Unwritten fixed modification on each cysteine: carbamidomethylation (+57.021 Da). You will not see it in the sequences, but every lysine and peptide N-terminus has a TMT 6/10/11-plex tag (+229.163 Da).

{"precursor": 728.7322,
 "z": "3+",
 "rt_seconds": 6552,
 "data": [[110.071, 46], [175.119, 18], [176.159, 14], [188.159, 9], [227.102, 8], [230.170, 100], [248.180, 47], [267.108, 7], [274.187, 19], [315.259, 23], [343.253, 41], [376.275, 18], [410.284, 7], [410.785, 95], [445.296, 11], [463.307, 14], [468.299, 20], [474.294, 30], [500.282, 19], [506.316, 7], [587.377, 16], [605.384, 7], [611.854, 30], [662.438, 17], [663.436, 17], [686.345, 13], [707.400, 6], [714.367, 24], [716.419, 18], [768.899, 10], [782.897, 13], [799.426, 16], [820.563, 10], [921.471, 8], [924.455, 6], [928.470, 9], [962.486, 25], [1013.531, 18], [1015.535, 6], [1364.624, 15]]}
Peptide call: LMIEMDGTEN[Deamidated]KSK
Match confidence: very strong
Also possible: none found
PTMs: deamidation on N10 | Chemical formula: C85[13C]12H165N18[15N]3O30S2 | Mass error: -1.8 ppm | Cleavages seen: 9 of 12 | Observed mass: 2183.175 Da | Order not fixed by the main ion series: M5-D6, G7-E9
Peak identities: y1 (376.275) | y2 (463.307) | y3 (820.563) | y3++ (410.785) | y4++ (468.299) | y7++ (611.854) | y12++ (921.471) | b1 (343.253) | b2 (474.294) | b3 (587.377) | b4 (716.419) | b6 (962.486) | b10 (1364.624) | y2-H2O (445.296) | a1 (315.259) | cleaved tag (230.170)

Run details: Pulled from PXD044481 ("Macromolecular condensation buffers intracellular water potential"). This one is from Mus musculus. The protease here was trypsin. MS2 spectra: HCD, acquired on Q Exactive.